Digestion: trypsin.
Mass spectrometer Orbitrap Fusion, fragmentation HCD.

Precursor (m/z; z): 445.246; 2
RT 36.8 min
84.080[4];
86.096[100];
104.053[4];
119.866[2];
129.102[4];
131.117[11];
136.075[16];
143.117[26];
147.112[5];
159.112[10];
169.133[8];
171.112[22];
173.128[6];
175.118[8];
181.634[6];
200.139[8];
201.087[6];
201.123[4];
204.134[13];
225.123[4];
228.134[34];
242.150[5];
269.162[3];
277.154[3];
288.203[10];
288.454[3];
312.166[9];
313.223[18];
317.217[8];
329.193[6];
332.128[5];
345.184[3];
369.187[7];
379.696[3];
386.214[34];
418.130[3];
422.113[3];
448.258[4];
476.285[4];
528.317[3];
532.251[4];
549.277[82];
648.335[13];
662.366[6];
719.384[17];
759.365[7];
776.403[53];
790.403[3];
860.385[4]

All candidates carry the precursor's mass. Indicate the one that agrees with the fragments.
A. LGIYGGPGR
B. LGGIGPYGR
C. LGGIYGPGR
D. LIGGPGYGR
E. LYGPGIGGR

C, sequence LGGIYGPGR.

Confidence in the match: confident, 99%
Interpreted peaks: 86.10 is imm(L/I), 549.28 is y5, 776.40 is y8, 228.13 is b3, 386.21 is y4, 143.12 is a2, 171.11 is b2, 719.38 is y7, 136.08 is imm(Y), 312.17 is y3-17, 200.14 is a3, 175.12 is y1, 369.19 is y4-17, 662.37 is y6, 329.19 is y3, 532.25 is y5-17, 277.15 is IY internal